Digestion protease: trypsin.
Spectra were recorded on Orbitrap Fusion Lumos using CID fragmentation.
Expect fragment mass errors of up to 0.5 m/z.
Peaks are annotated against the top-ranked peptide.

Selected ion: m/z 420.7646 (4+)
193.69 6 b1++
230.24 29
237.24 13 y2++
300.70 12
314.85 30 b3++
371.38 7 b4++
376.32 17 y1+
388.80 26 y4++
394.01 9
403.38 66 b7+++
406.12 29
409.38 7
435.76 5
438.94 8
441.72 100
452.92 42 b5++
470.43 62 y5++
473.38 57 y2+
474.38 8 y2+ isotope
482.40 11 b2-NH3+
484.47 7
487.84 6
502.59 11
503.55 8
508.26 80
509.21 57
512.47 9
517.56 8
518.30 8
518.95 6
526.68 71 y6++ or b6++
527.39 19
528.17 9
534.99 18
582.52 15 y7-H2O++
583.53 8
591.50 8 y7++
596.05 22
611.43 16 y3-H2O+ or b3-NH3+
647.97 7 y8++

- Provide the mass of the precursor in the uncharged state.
  Result 1679.029 Da; calc: (m/z − 1.00728) × 4.

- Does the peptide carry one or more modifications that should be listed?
  Yes. To report: a TMT 6/10/11-plex tag on the N-terminus and a TMT 6/10/11-plex tag on K9.

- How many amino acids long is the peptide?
  9 residues in total.

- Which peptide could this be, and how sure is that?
  (tmt)-RLELYFRPK(tmt)
Confidence in the match: 0.99
Other possibilities: none

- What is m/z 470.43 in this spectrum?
  m/z 470.43 = y5++; the last 5 residues (YFRPK), charge 2+.

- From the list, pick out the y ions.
  y1, y2, y4, y5, y7 and y8.

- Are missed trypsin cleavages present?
  1: after R1.

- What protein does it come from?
  General transcription factor 3C polypeptide 5 (GTF3C5, Q9Y5Q8), residues 59 to 67.